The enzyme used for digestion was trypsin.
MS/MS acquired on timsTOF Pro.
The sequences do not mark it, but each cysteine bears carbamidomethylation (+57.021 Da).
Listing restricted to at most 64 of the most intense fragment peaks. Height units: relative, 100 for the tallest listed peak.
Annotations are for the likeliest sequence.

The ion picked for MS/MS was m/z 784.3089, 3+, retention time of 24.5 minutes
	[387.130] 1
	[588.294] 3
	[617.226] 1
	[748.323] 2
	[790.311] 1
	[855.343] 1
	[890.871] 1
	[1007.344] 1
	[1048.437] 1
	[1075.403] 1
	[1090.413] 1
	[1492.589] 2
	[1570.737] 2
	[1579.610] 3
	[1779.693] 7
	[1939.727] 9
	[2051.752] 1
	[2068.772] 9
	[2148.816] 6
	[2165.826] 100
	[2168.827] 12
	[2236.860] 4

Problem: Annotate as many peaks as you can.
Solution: 588.29 (y5), 748.32 (y6), 1048.44 (y9), 1492.59 (y12), 1579.61 (y13), 790.31 (y13 2+), 1779.69 (y15), 1939.73 (y16), 2068.77 (y17), 2165.83 (y18), 2236.86 (y19), 2051.75 (y17-NH3), 2148.82 (y18-NH3), 387.13 (internal-PEC)

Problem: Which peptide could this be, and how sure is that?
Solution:
#1 NAPECAESCFHDGQCPDTQK (prob. 99%)

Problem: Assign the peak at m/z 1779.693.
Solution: m/z 1779.693 is due to y15, that is, the last 15 residues (AESCFHDGQCPDTQK), charge 1+.

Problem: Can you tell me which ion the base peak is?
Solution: mz=2165.826; ion=y18; description=the last 18 residues (PECAESCFHDGQCPDTQK), charge 1+